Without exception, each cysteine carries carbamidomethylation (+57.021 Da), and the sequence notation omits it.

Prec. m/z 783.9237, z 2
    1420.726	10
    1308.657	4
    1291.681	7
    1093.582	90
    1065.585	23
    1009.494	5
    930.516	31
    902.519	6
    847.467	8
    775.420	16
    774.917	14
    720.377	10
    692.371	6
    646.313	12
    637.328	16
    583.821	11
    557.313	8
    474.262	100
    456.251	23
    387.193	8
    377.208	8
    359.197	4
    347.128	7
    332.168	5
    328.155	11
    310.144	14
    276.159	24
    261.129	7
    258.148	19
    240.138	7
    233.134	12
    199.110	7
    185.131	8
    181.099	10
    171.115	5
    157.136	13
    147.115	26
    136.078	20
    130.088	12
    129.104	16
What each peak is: y1 +K at 147.115, y2 +E at 276.159, y3 +T at 377.208, y4 +P at 474.262, y5 +Y at 637.328, y7 +PL at 847.467, y9++ +RY at 583.821, b2 +AL at 185.131, b5 +TDR at 557.313, b6 +Y at 720.377, b8 +PL at 930.516, b9 +Y at 1093.582, b11 +PT at 1291.681, b12 +E at 1420.726, y1-H2O at 129.104, y1-NH3 at 130.088, y2-H2O at 258.148, y3-H2O at 359.197, y4-H2O at 456.251, a2 at 157.136, a8 at 902.519, a9 at 1065.585, prec-H2O++ at 774.917, internal PT-CO at 171.115, internal PT-H2O at 181.099, internal PT at 199.110, internal PTE-H2O at 310.144, internal PTE at 328.155, immonium Y at 136.078, prec-H2O++ isotope at 775.420
Call: ALTDRYPLYPTEK (very strong, 99%)
PTMs: none
Formula: C72H111N17O22
Calculated mass: 1565.8090 Da
Error: +15.2 ppm
Intensity explained: 89%
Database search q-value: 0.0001
Protein match: Serine hydroxymethyltransferase (glyA, A0AAW8R6U3)
Protein positions: 401-413
Taxon: Carnobacterium divergens
Observed mass: 1565.833 Da

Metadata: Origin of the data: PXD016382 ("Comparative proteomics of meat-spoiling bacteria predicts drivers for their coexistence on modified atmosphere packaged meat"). Conditions of this sample: material: bacterial cells; medium: meat simulation medium; time: exponential growth phase. The proteins had been digested by trypsin. Data were collected with HCD fragmentation on Q Exactive HF-X.